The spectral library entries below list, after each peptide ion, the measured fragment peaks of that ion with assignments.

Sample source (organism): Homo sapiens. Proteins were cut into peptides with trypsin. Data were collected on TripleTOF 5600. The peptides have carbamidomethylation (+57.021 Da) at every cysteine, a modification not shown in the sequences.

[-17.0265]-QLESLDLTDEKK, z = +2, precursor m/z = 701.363
86.098|556 [Imm-L/I] 101.068|244 197.122|244 199.178|381
201.122|218 225.123|277 [b2] 227.176|277 275.210|277 [y2]
316.146|225 347.102|211 423.174|227 469.238|211
579.785|275 620.315|308 [y5] 648.325|227 650.857|257
692.362|268 [precursor-H2O++] 719.376|328 733.401|299 [y6] 733.433|229
817.419|439 847.441|214 847.485|720 848.413|277
848.442|1000 [y7] 848.474|950 848.510|248 930.529|371
933.481|408 946.544|225 961.515|375 [y8] 1048.482|394
1048.520|706 1075.588|426 1075.623|458 1159.544|244
1176.531|408 1176.583|344 1186.672|268 1203.679|325
Confidence: very likely, 90%